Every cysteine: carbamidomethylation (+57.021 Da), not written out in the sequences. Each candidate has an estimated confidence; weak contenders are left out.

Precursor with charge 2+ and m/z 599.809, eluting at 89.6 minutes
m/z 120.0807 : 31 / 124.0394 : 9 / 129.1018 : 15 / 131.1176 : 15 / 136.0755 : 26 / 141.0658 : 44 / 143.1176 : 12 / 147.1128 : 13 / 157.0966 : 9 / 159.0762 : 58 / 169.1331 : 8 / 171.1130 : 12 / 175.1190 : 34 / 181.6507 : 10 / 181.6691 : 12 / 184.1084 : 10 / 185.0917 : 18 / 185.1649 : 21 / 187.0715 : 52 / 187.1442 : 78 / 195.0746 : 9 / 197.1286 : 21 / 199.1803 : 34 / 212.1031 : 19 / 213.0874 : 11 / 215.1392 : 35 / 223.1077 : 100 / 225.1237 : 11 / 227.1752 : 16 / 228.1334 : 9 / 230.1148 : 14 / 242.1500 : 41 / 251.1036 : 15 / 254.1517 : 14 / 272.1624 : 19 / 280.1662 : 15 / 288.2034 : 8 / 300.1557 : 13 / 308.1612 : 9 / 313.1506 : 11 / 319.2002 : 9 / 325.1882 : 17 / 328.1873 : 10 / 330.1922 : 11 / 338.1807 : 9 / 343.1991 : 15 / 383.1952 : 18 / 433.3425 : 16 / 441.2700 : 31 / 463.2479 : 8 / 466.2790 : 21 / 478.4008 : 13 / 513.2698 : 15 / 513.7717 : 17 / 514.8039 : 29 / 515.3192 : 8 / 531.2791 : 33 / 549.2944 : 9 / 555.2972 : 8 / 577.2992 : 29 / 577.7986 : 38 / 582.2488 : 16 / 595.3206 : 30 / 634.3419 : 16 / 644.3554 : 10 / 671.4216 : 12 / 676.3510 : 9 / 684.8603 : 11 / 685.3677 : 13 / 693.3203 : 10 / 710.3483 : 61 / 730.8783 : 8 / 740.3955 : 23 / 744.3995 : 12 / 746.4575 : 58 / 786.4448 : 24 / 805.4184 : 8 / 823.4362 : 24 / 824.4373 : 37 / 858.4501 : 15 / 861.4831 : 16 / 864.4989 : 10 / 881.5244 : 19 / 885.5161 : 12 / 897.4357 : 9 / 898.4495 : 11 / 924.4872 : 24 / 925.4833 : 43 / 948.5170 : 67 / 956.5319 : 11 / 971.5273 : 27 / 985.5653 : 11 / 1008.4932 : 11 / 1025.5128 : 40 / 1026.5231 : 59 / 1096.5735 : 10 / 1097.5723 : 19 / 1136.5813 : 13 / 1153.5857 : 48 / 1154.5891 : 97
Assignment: SYSDFPTILR (0.99)
Chemical formula: C55H83N13O17; Calculated monoisotopic mass: 1197.6030 Da; Bond coverage: 5 of 9; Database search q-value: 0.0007; Species: Mycobacterium tuberculosis
Identified fragments:
120.0807 imm. F
136.0755 imm. Y
175.1190 y1
223.1077 a2
251.1036 b2
288.2034 y2
746.4575 y6
861.4831 y7
948.5170 y8
Likely co-fragmented peptide: GELQTIGATTLDEYRK (3+), giving y1 147.1128, b2 187.0715, b3 300.1557, y3 466.2790, y4 595.3206, y5 710.3483, y6 823.4362, y10 1153.5857

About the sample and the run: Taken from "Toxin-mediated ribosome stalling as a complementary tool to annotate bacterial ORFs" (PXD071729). The sample comes from Mycobacterium tuberculosis H37Rv. The proteins had been digested by trypsin. Run on Orbitrap Eclipse.